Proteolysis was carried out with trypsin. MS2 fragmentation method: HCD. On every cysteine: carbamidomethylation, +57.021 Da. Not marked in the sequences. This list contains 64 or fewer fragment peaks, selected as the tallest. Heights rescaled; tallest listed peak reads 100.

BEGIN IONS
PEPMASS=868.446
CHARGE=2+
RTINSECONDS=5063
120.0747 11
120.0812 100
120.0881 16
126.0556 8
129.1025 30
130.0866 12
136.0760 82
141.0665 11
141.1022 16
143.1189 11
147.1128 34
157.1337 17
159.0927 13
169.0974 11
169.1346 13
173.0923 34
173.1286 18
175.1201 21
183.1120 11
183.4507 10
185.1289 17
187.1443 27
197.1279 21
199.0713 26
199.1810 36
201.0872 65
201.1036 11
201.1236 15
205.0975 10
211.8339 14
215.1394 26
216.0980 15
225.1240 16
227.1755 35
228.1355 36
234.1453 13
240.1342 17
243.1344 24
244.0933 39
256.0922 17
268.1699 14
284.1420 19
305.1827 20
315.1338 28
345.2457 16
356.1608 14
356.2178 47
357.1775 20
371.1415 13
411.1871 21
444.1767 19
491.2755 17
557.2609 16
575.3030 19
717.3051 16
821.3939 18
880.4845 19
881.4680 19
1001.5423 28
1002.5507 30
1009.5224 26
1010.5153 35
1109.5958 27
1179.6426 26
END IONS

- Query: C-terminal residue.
  K, that is, lysine.

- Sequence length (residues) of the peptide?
  16 residues.

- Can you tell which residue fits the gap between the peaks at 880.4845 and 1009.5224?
  A residue mass of 129.0426, that of glutamate (E), matches the observed gap of 129.0379.

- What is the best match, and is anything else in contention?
  AEINEAVEFIESVASK
Chance of being right: 0.99

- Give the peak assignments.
  120.0812 is immonium F | 201.0872 is b2 | 147.1128 is y1 | 173.0923 is a2 | 129.1025 is y1-H2O | 1009.5224 is y9 | 1179.6426 is y11 | 411.1871 is b4-NH3 | 305.1827 is y3 | 357.1775 is EIN internal | 880.4845 is y8 | 491.2755 is y5 | 557.2609 is b5 | 234.1453 is y2 | 130.0866 is y1-NH3